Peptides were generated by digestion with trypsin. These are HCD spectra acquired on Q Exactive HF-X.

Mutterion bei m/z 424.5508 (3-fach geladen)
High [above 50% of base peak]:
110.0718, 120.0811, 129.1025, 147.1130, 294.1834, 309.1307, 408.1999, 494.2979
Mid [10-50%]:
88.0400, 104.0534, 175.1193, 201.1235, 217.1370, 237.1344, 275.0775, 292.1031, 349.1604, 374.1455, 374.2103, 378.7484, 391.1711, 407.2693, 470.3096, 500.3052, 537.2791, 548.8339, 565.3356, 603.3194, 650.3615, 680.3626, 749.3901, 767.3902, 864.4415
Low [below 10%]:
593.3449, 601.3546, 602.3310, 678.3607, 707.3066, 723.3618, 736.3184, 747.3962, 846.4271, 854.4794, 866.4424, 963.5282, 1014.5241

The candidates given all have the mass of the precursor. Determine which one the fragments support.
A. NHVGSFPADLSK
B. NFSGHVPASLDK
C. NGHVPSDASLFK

Candidate C. A count of matched b and y ions gives 3 for A, 1 for B and 12 for C.

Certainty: confident
Peak identities: 129.1025: y1-18 | 120.0811: imm. F | 147.1130: y1 | 294.1834: y2 | 408.1999: b4 | 110.0718: imm. H | 309.1307: b3 | 494.2979: y4 | 88.0400: imm. D | 565.3356: y5 | 201.1235: int SL | 407.2693: y3 | 680.3626: y6 | 391.1711: b4-17 | 237.1344: int HV | 864.4415: y8 | 749.3901: y7-18 | 292.1031: b3-17 | 767.3902: y7 | 707.3066: b7 | 846.4271: y8-18 | 963.5282: y9